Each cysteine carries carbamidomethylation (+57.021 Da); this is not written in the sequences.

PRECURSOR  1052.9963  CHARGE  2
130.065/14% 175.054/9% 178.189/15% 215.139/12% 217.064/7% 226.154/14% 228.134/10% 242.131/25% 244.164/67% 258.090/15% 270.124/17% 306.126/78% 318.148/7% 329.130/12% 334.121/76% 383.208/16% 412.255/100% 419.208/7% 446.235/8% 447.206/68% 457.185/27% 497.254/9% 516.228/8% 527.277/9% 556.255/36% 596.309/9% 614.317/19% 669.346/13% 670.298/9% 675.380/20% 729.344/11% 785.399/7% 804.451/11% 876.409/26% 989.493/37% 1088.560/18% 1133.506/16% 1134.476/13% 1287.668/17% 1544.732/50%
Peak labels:
* 244.164 = y2 +PK
* 412.255 = y4 +PA
* 527.277 = y5 +D
* 614.317 = y6 +S
* 729.344 = y7 +D
* 876.409 = y8 +F
* 989.493 = y9 +I
* 1088.560 = y10 +V
* 1287.668 = y12 +AQ
* 1544.732 = y14 +PC
* 334.121 = b2 +M(+15.99)W
* 447.206 = b3 +I
* 226.154 = y2-18
* 596.309 = y6-18
* 270.124 = b2-64
* 383.208 = b3-64
* 497.254 = b4-64
* 306.126 = a2
* 419.208 = a3
* 228.134 = internal-IN
* 258.090 = internal-PC
* 329.130 = internal-PCA
* 457.185 = internal-PCAQ
* 556.255 = internal-PCAQV
ID: M(+15.99)WINPCAQVIFDSDPAPK
Conf.: high
Modifications: oxidation on M1
Chemical formula: C94H141N23O28S2
Calculated monoisotopic mass: 2103.9758 Da
Intensity explained: 79%
Bonds covered: 12 of 17
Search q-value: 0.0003
Stretches of unproven order: M1-W2, P5-C6, A7-Q8, P15-A16, P17-K18

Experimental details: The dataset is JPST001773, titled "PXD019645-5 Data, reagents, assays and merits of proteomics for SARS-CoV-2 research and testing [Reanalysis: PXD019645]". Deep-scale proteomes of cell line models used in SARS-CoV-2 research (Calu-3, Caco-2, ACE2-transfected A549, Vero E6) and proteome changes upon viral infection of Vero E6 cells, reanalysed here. Protease for the digest: trypsin. MS/MS acquired on Orbitrap Fusion Lumos.